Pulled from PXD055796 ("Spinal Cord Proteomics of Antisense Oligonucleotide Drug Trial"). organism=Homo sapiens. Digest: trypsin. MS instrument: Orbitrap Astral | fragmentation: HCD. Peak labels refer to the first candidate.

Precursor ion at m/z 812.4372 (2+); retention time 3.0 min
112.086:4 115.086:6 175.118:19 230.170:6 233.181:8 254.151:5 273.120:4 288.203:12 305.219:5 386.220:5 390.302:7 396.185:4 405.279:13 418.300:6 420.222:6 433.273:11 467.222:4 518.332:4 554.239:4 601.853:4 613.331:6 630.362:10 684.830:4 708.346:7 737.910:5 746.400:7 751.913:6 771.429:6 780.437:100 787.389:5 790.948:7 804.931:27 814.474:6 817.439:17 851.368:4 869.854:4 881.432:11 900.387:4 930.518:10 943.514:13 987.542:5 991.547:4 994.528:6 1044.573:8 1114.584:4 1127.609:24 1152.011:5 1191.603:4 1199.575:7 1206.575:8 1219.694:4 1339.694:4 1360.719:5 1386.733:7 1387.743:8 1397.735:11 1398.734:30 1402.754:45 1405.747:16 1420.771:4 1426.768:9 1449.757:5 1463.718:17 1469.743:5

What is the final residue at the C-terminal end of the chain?
Arginine [R].

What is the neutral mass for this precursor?
That works out to 1622.860 Da: (m/z − 1.00728) × 2.

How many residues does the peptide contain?
Its length is 12 residues.

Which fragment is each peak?
780.437 (precursor-CH4SO++); 1127.609 (y11-CH4SO); 175.118 (y1); 817.439 (b5-CH4SO); 943.514 (y9); 405.279 (a1); 288.203 (y2); 881.432 (b5); 433.273 (b1); 930.518 (b6-CH4SO); 630.362 (y6); 1044.573 (y10); 746.400 (b4-CH4SO); 613.331 (y6-NH3); 814.474 (y8); 994.528 (b6); 1449.757 (b11); 987.542 (b7-CH4SO); 1191.603 (y11); 112.086 (immonium R-NH3)

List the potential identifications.
(tmtpro)-QM(ox)TEAIGPSTIR
Est. probability: 99%

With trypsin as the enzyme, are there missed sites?
Zero missed sites.